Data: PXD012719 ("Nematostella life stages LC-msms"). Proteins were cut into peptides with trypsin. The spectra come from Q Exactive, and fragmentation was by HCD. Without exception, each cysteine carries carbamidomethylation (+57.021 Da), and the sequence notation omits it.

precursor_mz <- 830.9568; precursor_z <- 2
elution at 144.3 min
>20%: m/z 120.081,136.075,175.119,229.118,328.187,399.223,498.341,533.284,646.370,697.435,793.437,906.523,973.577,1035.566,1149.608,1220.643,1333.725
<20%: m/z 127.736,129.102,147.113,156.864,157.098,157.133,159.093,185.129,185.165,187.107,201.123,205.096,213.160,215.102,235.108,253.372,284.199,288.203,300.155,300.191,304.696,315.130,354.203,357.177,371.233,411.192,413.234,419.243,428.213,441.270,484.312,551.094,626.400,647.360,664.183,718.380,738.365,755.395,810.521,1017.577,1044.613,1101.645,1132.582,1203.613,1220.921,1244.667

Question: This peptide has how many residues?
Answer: Number of residues: 14.

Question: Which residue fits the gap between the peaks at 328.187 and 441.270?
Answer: gap=113.083; residue=leucine or isoleucine (L/I); residue mass=113.084

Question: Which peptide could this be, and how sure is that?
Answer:
- LDVLANELFINMLR (very high)

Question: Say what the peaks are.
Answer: Imm-F 120.081; LA-CO internal 157.133; y(1) 175.119; LA internal 185.129; VL-CO internal 185.165; DV-CO internal 187.107; a(2) 201.123; VL internal 213.160; DV internal 215.102; b(2) 229.118; VLA internal 284.199; y(2) 288.203; a(3) 300.191; ANE internal 315.130; b(3) 328.187; NEL internal 357.177; DVLA internal 399.223; y(3) 419.243; LANE internal 428.213; b(4) 441.270; y(4) 533.284; y(5) 646.370; b(7)-NH3 738.365; b(7) 755.395; y(6) 793.437; y(7) 906.523; y(8) 1035.566; y(9)-NH3 1132.582; y(9) 1149.608; y(10)-NH3 1203.613; y(10) 1220.643; y(11) 1333.725

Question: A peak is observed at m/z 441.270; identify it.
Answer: It is b(4) at m/z 441.270: the first 4 residues (LDVL), charge 1+.